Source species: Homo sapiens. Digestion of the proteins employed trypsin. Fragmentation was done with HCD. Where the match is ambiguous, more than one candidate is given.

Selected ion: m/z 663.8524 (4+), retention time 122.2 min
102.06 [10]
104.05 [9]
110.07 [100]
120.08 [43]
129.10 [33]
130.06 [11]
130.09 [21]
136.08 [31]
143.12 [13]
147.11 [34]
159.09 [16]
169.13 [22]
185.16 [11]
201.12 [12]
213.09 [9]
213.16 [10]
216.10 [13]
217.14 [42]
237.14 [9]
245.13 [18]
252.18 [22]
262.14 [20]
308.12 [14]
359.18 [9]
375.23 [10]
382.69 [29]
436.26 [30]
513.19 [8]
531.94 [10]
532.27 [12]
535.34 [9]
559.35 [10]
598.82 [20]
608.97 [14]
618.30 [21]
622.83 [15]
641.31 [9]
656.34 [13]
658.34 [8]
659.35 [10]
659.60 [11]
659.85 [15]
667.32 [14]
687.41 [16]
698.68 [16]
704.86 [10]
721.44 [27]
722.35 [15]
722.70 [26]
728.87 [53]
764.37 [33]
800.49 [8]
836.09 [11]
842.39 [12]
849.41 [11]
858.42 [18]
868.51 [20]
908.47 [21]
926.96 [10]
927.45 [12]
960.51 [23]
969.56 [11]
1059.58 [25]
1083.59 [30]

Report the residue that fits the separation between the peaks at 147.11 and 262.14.
That is a gap of 115.03, so it matches aspartate (D) (residue mass 115.03).

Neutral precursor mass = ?
2651.380 Da. Working: subtract the proton mass 1.00728 from the m/z, then multiply by 4.

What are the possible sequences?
{"[Acetyl]-KAVKNFTEVHPDYGSHIQALLDK": "95%"}

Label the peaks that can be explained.
  147.11 y1
  262.14 y2
  375.23 y3
  559.35 y5
  687.41 y6
  800.49 y7
  622.83 y11++
  728.87 y13++
  531.94 y14+++
  960.51 b8
  1059.58 b9
  598.82 b10++
  704.86 b12++
  858.42 b15++
  926.96 b16++
  618.30 b16+++
  698.68 b18+++
  836.09 b22+++
  129.10 y1-H2O
  130.09 y1-NH3
  849.41 b15-H2O++
  143.12 a1
  659.35 precursor-H2O++++
  659.60 precursor-NH3++++
  213.09 int PD
  237.14 int VH
  308.12 int YGS
  102.06 E immonium
  110.07 H immonium
  120.08 F immonium
  136.08 Y immonium
  532.27 y14+++ isotope
  659.85 precursor-NH3++++ isotope

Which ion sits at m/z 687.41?
m/z 687.41 = y6; the last 6 residues (QALLDK), charge 1+.

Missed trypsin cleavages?
2 skipped, after K1 and K4.

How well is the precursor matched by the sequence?
We calculate m/z 663.8500, so the error is +3.7 ppm.

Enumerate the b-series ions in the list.
b8, b9, b10, b12, b15, b16, b18 and b22.